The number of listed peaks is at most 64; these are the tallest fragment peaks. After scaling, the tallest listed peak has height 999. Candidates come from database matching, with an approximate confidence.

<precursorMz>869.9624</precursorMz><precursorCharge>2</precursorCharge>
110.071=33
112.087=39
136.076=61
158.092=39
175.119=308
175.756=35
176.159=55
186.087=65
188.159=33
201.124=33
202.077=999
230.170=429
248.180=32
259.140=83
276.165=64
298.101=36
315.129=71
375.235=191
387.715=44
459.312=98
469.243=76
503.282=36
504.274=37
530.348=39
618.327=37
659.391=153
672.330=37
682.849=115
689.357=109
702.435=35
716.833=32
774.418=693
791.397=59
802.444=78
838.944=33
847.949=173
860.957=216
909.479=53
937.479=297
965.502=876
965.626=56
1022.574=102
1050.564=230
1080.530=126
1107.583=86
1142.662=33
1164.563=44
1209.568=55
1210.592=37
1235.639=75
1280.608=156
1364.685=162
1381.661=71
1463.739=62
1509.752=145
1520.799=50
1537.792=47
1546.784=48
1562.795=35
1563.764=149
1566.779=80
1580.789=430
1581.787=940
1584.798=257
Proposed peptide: (tmt)-KTAEDYLGQEVTR (0.55) / K(tmt)TAEDYLGQEVTR (0.45)
Too few site-determining ions to place the modification firmly.
Peak assignments (top candidate): 112.087 [immonium R-NH3], 136.076 [immonium Y], 158.092 [y1-NH3], 175.119 [y1], 186.087 [int. GQ], 201.124 [int. VT], 230.170 [whole tag], 259.140 [y2-NH3], 276.165 [y2], 315.129 [int. GQE], 375.235 [y3], 459.312 [b2], 469.243 [b6++], 504.274 [y4], 530.348 [b3], 618.327 [b9++], 659.391 [b4], 672.330 [y6-NH3], 682.849 [b10++], 689.357 [y6], 774.418 [b5], 802.444 [y7], 860.957 [precursor-H2O++], 937.479 [b6], 965.502 [y8], 1022.574 [a7], 1050.564 [b7], 1080.530 [y9], 1107.583 [b8], 1209.568 [y10], 1235.639 [b9], 1280.608 [y11], 1364.685 [b10], 1381.661 [y12], 1463.739 [b11], 1546.784 [b12-H2O]

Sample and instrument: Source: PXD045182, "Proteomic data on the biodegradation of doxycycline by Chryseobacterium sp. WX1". Derived from Chryseobacterium sp. P567. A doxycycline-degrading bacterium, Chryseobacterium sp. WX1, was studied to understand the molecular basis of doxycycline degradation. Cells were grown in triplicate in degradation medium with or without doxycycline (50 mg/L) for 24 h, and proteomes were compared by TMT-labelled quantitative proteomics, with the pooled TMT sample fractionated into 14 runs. Recorded for this sample: strain: WX1; material: cells; time: 24 h; medium: doxycycline degradation medium. Protease: trypsin. Instrument used: Orbitrap Exploris 480. Fragmentation used: HCD.